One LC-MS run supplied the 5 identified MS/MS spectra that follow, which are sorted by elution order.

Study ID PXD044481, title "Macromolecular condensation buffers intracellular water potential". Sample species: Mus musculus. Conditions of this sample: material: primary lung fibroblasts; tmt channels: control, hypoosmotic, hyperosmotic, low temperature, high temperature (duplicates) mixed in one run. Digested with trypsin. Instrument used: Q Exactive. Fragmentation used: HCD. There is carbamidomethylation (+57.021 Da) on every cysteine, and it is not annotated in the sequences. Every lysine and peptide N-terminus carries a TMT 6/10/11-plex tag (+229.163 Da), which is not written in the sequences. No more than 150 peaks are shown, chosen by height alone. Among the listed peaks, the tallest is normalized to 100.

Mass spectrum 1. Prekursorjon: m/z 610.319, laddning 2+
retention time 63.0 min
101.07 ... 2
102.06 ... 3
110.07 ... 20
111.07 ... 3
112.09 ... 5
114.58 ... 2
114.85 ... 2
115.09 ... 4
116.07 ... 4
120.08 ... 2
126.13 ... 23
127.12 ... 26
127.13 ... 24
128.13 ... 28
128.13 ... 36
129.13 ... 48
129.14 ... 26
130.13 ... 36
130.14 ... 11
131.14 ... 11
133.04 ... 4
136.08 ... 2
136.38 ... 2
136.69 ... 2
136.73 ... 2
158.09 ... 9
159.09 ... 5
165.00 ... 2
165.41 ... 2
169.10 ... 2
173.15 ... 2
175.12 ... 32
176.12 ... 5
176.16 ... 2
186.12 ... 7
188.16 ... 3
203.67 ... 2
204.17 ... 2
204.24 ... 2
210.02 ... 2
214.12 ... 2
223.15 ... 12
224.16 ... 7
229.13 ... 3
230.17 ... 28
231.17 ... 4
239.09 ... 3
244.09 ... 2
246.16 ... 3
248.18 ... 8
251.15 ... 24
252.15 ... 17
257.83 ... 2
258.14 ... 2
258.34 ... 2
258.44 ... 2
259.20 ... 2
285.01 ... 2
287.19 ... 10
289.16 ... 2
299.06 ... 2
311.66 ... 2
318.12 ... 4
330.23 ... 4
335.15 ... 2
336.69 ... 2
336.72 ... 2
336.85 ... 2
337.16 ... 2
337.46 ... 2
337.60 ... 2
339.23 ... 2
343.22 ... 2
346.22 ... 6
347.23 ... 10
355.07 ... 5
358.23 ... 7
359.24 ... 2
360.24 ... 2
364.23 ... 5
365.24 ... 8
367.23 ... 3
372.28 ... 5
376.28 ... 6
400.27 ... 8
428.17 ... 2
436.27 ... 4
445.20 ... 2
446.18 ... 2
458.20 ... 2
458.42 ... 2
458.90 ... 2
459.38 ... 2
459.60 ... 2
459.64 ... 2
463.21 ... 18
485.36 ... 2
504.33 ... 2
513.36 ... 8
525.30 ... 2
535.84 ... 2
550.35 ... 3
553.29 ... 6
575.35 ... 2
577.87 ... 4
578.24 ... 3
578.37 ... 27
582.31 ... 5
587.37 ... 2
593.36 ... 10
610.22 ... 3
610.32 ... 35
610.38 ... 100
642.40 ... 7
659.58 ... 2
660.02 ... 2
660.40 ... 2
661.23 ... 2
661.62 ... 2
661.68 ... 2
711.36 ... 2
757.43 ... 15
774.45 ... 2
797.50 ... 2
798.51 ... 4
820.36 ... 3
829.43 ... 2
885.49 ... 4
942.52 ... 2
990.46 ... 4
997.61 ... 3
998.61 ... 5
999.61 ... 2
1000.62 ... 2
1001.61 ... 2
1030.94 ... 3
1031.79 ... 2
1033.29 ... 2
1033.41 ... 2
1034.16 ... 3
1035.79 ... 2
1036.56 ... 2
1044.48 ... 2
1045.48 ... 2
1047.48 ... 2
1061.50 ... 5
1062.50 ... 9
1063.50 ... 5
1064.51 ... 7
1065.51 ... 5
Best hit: GILEDQCR
Chance of being right: 0.99
Peak annotations:
- imm Q, 101.07
- imm E, 102.06
- imm R-17, 112.09
- tag reporter, 126.13
- tag reporter, 127.12
- tag reporter, 127.13
- tag reporter, 128.13
- tag reporter, 128.13
- tag reporter, 129.13
- tag reporter, 129.14
- tag reporter, 130.13
- tag reporter, 130.14
- tag reporter, 131.14
- imm C(cam), 133.04
- y1-17, 158.09
- y1, 175.12
- y1 M+1, 176.12
- cleaved tag, 230.17
- cleaved tag M+1, 231.17
- a1, 259.20
- b1, 287.19
- y2-17, 318.12
- y2, 335.15
- a2, 372.28
- b2, 400.27
- y3-18, 445.20
- y3-17, 446.18
- y3, 463.21
- a3, 485.36
- b3, 513.36
- y4, 578.24
- precursor^2, 610.32
- b4, 642.40
- b5, 757.43
- y6, 820.36
- b6, 885.49

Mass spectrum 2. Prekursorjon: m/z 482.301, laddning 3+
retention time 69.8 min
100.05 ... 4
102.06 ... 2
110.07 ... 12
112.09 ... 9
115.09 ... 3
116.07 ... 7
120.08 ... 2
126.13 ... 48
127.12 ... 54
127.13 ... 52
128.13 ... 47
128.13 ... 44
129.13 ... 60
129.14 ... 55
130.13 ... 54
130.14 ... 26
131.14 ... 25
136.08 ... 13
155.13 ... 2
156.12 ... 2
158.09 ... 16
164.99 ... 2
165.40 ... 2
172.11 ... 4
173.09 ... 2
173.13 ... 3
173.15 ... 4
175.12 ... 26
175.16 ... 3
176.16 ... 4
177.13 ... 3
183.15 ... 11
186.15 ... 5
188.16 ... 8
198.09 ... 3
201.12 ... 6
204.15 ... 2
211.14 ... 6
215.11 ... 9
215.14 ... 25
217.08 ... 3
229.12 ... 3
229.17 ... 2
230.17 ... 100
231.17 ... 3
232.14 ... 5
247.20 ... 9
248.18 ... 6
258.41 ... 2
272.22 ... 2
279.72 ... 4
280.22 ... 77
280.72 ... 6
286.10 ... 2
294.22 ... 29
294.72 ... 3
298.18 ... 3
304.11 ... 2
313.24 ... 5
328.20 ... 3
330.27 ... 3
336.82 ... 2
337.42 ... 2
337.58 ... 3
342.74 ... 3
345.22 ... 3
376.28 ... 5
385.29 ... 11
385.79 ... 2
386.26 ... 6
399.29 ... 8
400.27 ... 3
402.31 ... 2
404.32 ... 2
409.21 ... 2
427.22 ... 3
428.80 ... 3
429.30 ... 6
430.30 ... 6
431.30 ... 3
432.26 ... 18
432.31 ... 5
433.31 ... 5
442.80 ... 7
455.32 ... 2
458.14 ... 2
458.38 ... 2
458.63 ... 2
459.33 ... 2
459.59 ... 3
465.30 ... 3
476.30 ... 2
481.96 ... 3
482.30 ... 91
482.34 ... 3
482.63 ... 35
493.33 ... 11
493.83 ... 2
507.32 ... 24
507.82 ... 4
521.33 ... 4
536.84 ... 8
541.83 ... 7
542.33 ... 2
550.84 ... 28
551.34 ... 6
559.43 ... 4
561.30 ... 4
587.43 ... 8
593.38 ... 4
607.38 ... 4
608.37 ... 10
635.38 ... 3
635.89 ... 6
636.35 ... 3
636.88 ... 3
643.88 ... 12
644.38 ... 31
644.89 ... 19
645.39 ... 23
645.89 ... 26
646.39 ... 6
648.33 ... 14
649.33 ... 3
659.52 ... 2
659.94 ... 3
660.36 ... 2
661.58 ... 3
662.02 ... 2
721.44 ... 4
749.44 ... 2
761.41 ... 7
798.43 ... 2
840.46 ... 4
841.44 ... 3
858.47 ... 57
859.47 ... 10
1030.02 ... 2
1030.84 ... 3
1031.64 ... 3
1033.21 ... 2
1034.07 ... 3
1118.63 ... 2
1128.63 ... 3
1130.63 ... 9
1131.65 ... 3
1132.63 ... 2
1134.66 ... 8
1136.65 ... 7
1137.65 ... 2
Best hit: KPLSESLGR
Chance of being right: 0.99
Peak annotations:
- imm E, 102.06
- imm R-17, 112.09
- tag reporter, 126.13
- tag reporter, 127.12
- tag reporter, 127.13
- tag reporter, 128.13
- tag reporter, 128.13
- tag reporter, 129.13
- tag reporter, 129.14
- tag reporter, 130.13
- tag reporter, 130.14
- tag reporter, 131.14
- y1-17, 158.09
- y1, 175.12
- y2-17, 215.11
- cleaved tag, 230.17
- cleaved tag M+1, 231.17
- y2, 232.14
- internal SES-18, 286.10
- b1^2, 294.22
- b1^2 M+1, 294.72
- internal PLS, 298.18
- internal SES, 304.11
- y3-17, 328.20
- b2^2, 342.74
- y3, 345.22
- b3^2, 399.29
- internal PLSE, 427.22
- y4, 432.26
- b4^2, 442.80
- precursor-18^3, 476.30
- precursor^3, 482.30
- precursor^3 M+1, 482.63
- b5^2, 507.32
- b5^2 M+1, 507.82
- b6-18^2, 541.83
- b6-18^2 M+1, 542.33
- b6^2, 550.84
- b6^2 M+1, 551.34
- a1, 559.43
- y5, 561.30
- b1, 587.43
- b7^2, 607.38
- b8^2, 635.89
- y6, 648.33
- y6 M+1, 649.33
- y7, 761.41
- y8-18, 840.46
- y8-17, 841.44
- y8, 858.47
- y8 M+1, 859.47

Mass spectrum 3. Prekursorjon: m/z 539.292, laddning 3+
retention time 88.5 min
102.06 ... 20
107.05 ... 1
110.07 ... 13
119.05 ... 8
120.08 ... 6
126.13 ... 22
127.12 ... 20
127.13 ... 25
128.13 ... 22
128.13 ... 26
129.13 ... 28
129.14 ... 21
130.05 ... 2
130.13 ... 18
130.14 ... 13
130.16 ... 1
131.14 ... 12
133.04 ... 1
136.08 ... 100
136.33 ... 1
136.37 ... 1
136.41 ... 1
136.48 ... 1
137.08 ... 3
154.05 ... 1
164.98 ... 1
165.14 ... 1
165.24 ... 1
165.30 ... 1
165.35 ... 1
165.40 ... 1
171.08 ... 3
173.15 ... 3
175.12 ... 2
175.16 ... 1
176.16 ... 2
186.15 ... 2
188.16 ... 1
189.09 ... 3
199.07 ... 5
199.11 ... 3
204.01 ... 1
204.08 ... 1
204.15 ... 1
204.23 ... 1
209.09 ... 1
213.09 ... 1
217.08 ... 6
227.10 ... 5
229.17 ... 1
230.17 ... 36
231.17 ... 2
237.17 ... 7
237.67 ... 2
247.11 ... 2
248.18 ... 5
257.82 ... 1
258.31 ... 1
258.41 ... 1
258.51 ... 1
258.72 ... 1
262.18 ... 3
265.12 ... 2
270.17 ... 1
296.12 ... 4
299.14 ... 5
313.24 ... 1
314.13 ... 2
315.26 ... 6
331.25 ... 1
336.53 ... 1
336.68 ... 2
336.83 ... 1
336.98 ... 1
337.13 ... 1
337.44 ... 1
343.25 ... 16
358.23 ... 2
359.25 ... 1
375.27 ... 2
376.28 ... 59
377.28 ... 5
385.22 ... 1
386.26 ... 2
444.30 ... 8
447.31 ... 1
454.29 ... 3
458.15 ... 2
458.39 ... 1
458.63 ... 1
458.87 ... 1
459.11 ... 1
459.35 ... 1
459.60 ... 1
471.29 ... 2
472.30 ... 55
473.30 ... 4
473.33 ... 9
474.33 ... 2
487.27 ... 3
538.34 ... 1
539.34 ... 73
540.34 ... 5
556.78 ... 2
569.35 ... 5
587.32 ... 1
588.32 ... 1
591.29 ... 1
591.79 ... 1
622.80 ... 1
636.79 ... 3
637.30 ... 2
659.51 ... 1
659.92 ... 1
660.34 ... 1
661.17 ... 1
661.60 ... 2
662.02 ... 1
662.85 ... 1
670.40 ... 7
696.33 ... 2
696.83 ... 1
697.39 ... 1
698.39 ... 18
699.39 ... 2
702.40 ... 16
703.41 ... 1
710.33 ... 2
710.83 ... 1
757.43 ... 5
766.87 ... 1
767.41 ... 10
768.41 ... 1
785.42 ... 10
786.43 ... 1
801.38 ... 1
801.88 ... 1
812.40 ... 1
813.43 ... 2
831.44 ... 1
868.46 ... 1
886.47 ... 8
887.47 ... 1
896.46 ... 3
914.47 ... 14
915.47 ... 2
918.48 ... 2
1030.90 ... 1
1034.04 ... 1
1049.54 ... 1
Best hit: LEPESEYYK
Chance of being right: 0.99
Peak annotations:
- imm E, 102.06
- tag reporter, 126.13
- tag reporter, 127.12
- tag reporter, 127.13
- tag reporter, 128.13
- tag reporter, 128.13
- tag reporter, 129.13
- tag reporter, 129.14
- tag reporter, 130.13
- tag reporter, 130.14
- tag reporter, 131.14
- imm Y, 136.08
- internal ES-28, 189.09
- internal ES-18, 199.07
- internal EP-28, 199.11
- internal EP-18, 209.09
- internal ES, 217.08
- internal EP, 227.10
- cleaved tag, 230.17
- cleaved tag M+1, 231.17
- y2^2, 270.17
- internal PES-18, 296.12
- internal PES, 314.13
- a1, 315.26
- b1, 343.25
- y1-17, 359.25
- y1, 376.28
- y1 M+1, 377.28
- a2, 444.30
- b2-18, 454.29
- b2, 472.30
- b2 M+1, 473.30
- b3, 569.35
- a4, 670.40
- b4, 698.39
- b4 M+1, 699.39
- y3, 702.40
- y3 M+1, 703.41
- a5, 757.43
- b5-18, 767.41
- b5-18 M+1, 768.41
- b5, 785.42
- b5 M+1, 786.43
- y4-18, 813.43
- y4, 831.44
- a6, 886.47
- a6 M+1, 887.47
- b6-18, 896.46
- b6, 914.47
- b6 M+1, 915.47
- y5, 918.48

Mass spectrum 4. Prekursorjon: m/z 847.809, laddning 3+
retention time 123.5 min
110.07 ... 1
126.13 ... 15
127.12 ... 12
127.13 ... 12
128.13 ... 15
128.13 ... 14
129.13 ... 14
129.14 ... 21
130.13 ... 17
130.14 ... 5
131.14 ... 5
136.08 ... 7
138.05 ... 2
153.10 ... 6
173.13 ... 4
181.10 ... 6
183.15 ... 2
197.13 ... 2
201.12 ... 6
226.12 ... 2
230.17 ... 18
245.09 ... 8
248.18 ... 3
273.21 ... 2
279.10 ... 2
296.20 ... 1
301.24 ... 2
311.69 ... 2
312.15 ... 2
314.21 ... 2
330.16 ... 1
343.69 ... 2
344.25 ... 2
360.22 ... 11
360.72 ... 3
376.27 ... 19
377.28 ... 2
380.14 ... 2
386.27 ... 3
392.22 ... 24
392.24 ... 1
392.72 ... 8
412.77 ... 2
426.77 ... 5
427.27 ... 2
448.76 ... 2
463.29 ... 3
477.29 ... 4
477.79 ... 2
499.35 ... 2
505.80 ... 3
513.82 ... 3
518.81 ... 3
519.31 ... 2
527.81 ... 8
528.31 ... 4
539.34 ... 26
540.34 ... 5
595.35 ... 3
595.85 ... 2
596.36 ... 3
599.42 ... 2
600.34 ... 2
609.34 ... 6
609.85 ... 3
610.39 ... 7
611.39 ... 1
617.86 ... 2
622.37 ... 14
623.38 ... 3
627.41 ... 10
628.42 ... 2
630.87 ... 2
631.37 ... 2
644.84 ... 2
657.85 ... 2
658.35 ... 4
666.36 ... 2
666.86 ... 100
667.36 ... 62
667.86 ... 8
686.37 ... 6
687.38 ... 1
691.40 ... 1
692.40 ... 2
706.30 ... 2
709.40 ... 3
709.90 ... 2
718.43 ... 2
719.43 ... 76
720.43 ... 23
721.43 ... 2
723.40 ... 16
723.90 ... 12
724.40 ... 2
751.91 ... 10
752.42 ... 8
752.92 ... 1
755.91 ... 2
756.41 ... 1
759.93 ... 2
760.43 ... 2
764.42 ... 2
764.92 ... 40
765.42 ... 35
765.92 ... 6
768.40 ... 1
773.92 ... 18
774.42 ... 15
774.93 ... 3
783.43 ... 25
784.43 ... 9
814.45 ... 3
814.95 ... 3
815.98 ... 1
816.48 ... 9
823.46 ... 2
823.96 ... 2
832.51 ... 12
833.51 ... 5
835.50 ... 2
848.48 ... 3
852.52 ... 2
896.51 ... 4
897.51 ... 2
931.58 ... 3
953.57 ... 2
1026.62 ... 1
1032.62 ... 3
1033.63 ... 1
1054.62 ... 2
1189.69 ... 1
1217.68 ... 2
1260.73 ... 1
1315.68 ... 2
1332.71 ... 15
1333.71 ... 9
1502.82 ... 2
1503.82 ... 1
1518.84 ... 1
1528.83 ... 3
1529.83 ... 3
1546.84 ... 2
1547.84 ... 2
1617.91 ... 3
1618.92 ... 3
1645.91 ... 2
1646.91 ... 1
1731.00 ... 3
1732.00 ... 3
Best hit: RLQPQTTYDITVLPM(+15.99)YK
Chance of being right: 0.99
Peak annotations:
- tag reporter, 126.13
- tag reporter, 127.12
- tag reporter, 127.13
- tag reporter, 128.13
- tag reporter, 128.13
- tag reporter, 129.13
- tag reporter, 129.14
- tag reporter, 130.13
- tag reporter, 130.14
- tag reporter, 131.14
- imm Y, 136.08
- internal TV-28, 173.13
- internal TV, 201.12
- internal QP, 226.12
- cleaved tag, 230.17
- internal PM(+15.99), 245.09
- internal YD, 279.10
- y3-64^2, 311.69
- internal DIT-18, 312.15
- b3^2, 314.21
- internal DIT, 330.16
- y3^2, 343.69
- y4-64^2, 360.22
- y4-64^2 M+1, 360.72
- y1, 376.27
- y1 M+1, 377.28
- internal TYD, 380.14
- b1, 386.27
- y4^2, 392.22
- y4^2 M+1, 392.72
- b5^2, 426.77
- b5^2 M+1, 427.27
- y5^2, 448.76
- b6^2, 477.29
- b6^2 M+1, 477.79
- b2, 499.35
- b7-18^2, 518.81
- b7-18^2 M+1, 519.31
- b7^2, 527.81
- b7^2 M+1, 528.31
- y2, 539.34
- y2 M+1, 540.34
- y8-18^2, 596.36
- a3, 599.42
- b8-18^2, 600.34
- b8^2, 609.34
- b8^2 M+1, 609.85
- b3-17, 610.39
- b3-17 M+1, 611.39
- y3-64, 622.37
- y3-64 M+1, 623.38
- b3, 627.41
- b3 M+1, 628.42
- b9-18^2, 657.85
- b9-17^2, 658.35
- b9^2, 666.86
- b9^2 M+1, 667.36
- b9^2 M+2, 667.86
- y3, 686.37
- y3 M+1, 687.38
- internal PQTTYD, 706.30
- y4-64, 719.43
- y4-64 M+1, 720.43
- y4-64 M+2, 721.43
- b10^2, 723.40
- b10^2 M+1, 723.90
- b10^2 M+2, 724.40
- b11-18^2, 764.92
- y4-18, 765.42
- b11^2, 773.92
- b11^2 M+1, 774.42
- b11^2 M+2, 774.93
- y4, 783.43
- y4 M+1, 784.43
- b12-18^2, 814.45
- b12-18^2 M+1, 814.95
- b12^2, 823.46
- b12^2 M+1, 823.96
- y5-64, 832.51
- y5-64 M+1, 833.51
- b5-17, 835.50
- b5, 852.52
- y5, 896.51
- y5 M+1, 897.51
- y6-64, 931.58
- b6, 953.57
- a7, 1026.62
- y7-64, 1032.62
- y7-64 M+1, 1033.63
- b7, 1054.62
- a8, 1189.69
- b8, 1217.68
- b9-17, 1315.68
- b9, 1332.71
- b9 M+1, 1333.71
- a11, 1518.84
- b11-18, 1528.83
- b11-18 M+1, 1529.83
- b11, 1546.84
- b11 M+1, 1547.84
- a12, 1617.91
- a12 M+1, 1618.92
- b12, 1645.91
- b12 M+1, 1646.91

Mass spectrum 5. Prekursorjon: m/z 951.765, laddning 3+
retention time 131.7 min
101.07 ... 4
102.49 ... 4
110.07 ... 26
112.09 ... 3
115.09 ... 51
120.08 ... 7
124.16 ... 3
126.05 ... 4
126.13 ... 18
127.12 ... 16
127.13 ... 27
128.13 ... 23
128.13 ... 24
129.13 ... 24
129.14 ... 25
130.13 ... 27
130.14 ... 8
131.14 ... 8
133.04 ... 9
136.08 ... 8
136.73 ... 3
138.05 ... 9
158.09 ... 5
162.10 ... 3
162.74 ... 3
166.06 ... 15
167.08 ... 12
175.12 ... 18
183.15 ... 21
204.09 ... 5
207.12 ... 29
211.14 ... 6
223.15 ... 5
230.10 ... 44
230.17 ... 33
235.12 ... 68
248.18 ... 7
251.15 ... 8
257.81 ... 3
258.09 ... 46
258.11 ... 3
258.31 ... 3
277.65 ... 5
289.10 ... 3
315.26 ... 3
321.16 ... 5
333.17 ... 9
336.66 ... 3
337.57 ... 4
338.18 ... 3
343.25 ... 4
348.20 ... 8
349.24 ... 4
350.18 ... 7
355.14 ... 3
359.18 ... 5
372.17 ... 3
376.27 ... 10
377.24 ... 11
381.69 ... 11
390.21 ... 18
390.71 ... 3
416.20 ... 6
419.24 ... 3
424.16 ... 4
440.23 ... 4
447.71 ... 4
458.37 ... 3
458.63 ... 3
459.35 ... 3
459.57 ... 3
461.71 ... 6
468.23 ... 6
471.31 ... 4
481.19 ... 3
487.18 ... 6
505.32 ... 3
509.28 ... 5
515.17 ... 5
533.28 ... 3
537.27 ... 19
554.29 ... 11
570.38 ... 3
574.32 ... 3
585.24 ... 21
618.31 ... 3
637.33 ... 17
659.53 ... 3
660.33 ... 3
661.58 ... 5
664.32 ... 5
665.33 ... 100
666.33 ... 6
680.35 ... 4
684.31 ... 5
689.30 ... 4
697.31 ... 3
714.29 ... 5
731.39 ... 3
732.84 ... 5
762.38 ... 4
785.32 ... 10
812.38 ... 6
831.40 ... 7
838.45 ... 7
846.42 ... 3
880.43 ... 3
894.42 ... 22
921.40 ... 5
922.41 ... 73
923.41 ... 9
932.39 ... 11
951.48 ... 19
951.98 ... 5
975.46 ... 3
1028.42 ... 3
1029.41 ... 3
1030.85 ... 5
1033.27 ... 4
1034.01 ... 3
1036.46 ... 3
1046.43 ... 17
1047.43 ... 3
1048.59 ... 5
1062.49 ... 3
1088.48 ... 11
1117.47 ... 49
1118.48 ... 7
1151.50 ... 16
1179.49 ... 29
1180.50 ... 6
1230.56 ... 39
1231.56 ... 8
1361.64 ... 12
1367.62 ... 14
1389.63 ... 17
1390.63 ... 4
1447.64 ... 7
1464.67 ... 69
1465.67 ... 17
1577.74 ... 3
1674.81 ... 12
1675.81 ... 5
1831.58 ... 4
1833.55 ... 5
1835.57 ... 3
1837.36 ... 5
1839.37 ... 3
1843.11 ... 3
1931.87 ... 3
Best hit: FCQPCPCPLPHLANFAESCYR
Chance of being right: 0.99
Peak annotations:
- imm Q, 101.07
- imm H, 110.07
- imm R-17, 112.09
- imm F, 120.08
- tag reporter, 126.13
- tag reporter, 127.12
- tag reporter, 127.13
- tag reporter, 128.13
- tag reporter, 128.13
- tag reporter, 129.13
- tag reporter, 129.14
- tag reporter, 130.13
- tag reporter, 130.14
- tag reporter, 131.14
- imm C(cam), 133.04
- imm Y, 136.08
- y1-17, 158.09
- y1, 175.12
- internal PL-28, 183.15
- internal PH-28, 207.12
- internal PL, 211.14
- internal HL-28, 223.15
- internal PC-28, 230.10
- cleaved tag, 230.17
- internal PH, 235.12
- internal HL, 251.15
- internal PC, 258.09
- internal CQ, 289.10
- y2-17, 321.16
- y2, 338.18
- internal LPH, 348.20
- a1, 349.24
- internal PCP, 355.14
- b1, 377.24
- internal PHLA, 419.24
- internal PCPL, 468.23
- y3-17, 481.19
- a2, 509.28
- internal PCPC, 515.17
- internal PHLAN, 533.28
- b2, 537.27
- y4, 585.24
- a3, 637.33
- b3, 665.33
- b3 M+1, 666.33
- internal PHLANF, 680.35
- y11^2, 684.31
- y5, 714.29
- y12^2, 732.84
- b4, 762.38
- y6, 785.32
- b11^2, 812.38
- a5, 894.42
- b5, 922.41
- b5 M+1, 923.41
- y7, 932.39
- y8-18, 1028.42
- y8-17, 1029.41
- y8, 1046.43
- y8 M+1, 1047.43
- y9, 1117.47
- y9 M+1, 1118.48
- a7, 1151.50
- b7, 1179.49
- b7 M+1, 1180.50
- y10, 1230.56
- y10 M+1, 1231.56
- a9, 1361.64
- y11, 1367.62
- b9, 1389.63
- b9 M+1, 1390.63
- y12-17, 1447.64
- y12, 1464.67
- y12 M+1, 1465.67
- y13, 1577.74
- y14, 1674.81
- y14 M+1, 1675.81
- y16, 1931.87